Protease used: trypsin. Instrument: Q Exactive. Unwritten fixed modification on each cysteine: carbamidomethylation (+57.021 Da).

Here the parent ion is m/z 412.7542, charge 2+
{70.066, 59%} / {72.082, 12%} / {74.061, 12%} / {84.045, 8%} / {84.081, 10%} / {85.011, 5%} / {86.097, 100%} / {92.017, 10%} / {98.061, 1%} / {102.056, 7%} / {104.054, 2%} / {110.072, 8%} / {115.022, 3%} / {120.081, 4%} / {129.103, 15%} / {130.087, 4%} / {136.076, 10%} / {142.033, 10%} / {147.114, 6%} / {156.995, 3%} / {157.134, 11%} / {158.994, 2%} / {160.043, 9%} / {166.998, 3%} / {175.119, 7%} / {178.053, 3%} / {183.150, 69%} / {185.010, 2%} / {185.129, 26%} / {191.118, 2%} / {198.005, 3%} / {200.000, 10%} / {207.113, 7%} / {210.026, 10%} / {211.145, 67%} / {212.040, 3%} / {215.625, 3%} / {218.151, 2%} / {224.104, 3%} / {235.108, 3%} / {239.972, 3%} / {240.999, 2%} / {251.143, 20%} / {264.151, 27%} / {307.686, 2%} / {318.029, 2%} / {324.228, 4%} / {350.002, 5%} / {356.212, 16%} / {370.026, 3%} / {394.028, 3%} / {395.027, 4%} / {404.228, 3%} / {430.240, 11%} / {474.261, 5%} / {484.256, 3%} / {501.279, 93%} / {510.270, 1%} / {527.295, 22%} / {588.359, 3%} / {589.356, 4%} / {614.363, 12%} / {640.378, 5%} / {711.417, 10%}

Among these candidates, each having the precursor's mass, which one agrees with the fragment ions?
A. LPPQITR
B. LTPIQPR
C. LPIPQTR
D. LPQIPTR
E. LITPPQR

Candidate C: LPIPQTR. The b and y ion matches total 6 for A, 3 for B, 10 for C, 6 for D and 3 for E.

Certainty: probable
Ion assignments: 70.066 (P immonium), 74.061 (T immonium), 84.045 (Q-NH3 immonium), 86.097 (L/I immonium), 175.119 (y1), 183.150 (a2), 211.145 (b2), 251.143 (y4++), 307.686 (y5++), 324.228 (b3), 356.212 (y6++), 404.228 (y3), 484.256 (y4-NH3), 501.279 (y4), 614.363 (y5), 711.417 (y6)